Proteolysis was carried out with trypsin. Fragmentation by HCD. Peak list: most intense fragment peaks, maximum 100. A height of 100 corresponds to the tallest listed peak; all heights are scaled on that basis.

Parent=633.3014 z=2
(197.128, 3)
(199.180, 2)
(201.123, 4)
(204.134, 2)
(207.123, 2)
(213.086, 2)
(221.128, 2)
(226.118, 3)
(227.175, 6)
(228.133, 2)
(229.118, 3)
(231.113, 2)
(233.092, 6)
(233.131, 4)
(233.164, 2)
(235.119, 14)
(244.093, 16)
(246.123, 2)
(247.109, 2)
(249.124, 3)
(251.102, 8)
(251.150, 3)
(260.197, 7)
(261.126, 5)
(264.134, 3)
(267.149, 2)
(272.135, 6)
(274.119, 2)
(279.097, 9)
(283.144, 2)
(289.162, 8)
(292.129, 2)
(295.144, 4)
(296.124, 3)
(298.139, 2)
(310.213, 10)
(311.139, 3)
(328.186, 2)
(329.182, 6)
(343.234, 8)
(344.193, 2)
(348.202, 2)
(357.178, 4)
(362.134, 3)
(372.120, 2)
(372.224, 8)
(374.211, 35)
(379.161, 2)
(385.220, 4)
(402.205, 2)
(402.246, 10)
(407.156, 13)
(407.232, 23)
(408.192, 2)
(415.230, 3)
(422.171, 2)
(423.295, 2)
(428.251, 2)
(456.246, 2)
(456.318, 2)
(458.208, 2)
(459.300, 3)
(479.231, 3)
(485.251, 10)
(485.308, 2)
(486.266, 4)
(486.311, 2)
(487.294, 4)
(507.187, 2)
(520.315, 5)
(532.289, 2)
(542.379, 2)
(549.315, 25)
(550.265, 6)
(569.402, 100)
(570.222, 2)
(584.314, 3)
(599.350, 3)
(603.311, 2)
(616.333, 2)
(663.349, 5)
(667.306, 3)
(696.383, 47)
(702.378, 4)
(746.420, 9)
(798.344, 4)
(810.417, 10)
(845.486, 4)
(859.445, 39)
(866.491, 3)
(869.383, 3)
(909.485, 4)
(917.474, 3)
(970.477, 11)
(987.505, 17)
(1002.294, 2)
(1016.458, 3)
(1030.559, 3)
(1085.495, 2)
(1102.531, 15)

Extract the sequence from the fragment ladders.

A precursor at m/z 633.3014 with charge 2+ means a neutral mass of 1264.588 Da.

y series (read from the C-terminus; start 19.018, water plus a proton):
y2 289.162: +270.144 = a gap that fits N + R (order open)
y3 402.246: +113.084 = L/I
y4 549.315: +147.069 = F
y5 696.383: +147.068 = F
y6 859.445: +163.062 = Y
y7 987.505: +128.060 = Q
y8 1102.531: +115.026 = D
Whole peptide (MH+) minus the last y ion: 163.06 = Y

Series: b; read from: N-terminus; start: a proton (1.007):
b2 279.097: +278.090 = a gap that fits D + Y, or F + M, or M + M(+15.99) (order open)
b3 407.156: +128.059 = Q
b4 570.222: +163.066 = Y

These singly charged ions give only part of the sequence: YDQYFFL[gap 270.144]. Read L as L or I.

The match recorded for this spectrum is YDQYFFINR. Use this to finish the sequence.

270.144 = NR (calculated 270.144)
Its calculated mass is 1264.588 Da, and the precursor gives 1264.588.

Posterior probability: 0.99
Interpreted peaks: y2 +NR at 289.16, y3 +I at 402.25, y4 +F at 549.32, y5 +F at 696.38, y6 +Y at 859.45, y7 +Q at 987.51, y8 +D at 1102.53, b2 +YD at 279.10, b3 +Q at 407.16, b4 +Y at 570.22, y2-NH3 at 272.14, y3-NH3 at 385.22, y4-NH3 at 532.29, y7-NH3 at 970.48, y8-NH3 at 1085.50, a2 at 251.10, a3 at 379.16, int(YFF) at 458.21
Likely co-fragmented peptide: GADLVFIAAGM[+15.9949]GK (2+), giving y2 at 204.13, b3 at 244.09, b4 at 357.18, y4 at 408.19, b5 at 456.25, y5 at 479.23, y6 at 550.27, b6 at 603.31, y7 at 663.35, y8 at 810.42, y9 at 909.49